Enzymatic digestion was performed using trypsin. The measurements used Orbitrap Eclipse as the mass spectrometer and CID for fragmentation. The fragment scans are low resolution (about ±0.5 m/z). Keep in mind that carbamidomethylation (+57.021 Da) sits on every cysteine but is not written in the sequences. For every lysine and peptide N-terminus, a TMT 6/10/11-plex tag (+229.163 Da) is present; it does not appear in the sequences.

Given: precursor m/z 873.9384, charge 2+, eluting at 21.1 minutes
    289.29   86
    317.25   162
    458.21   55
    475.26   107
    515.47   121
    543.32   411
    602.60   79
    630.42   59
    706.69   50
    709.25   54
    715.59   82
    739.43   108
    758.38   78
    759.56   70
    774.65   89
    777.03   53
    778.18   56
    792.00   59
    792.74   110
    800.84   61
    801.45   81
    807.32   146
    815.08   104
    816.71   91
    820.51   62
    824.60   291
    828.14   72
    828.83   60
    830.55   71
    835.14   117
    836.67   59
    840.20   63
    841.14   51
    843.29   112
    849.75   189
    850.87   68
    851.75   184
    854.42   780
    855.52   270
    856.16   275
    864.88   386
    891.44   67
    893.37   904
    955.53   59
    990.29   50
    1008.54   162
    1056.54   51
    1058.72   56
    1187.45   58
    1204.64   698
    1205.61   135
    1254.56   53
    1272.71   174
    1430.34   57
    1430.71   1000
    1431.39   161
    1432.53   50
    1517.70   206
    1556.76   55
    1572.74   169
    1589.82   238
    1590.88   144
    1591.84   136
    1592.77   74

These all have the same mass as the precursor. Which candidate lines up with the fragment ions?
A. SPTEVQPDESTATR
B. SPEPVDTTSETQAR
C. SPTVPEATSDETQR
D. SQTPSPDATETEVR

The answer is B.

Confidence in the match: confident, 99%
Fragment assignments: 1430.71 = y13, 893.37 = y8, 854.42 = b6, 1204.64 = y11, 543.32 = b3, 864.88 = precursor-H2O++, 855.52 = b6 M+1, 1272.71 = b10, 1572.74 = b13, 1008.54 = y9, 317.25 = b1, 1205.61 = y11 M+1, 515.47 = a3, 739.43 = b5, 475.26 = y4, 289.29 = a1, 955.53 = b7, 458.21 = y4-NH3, 1254.56 = b10-H2O, 1056.54 = b8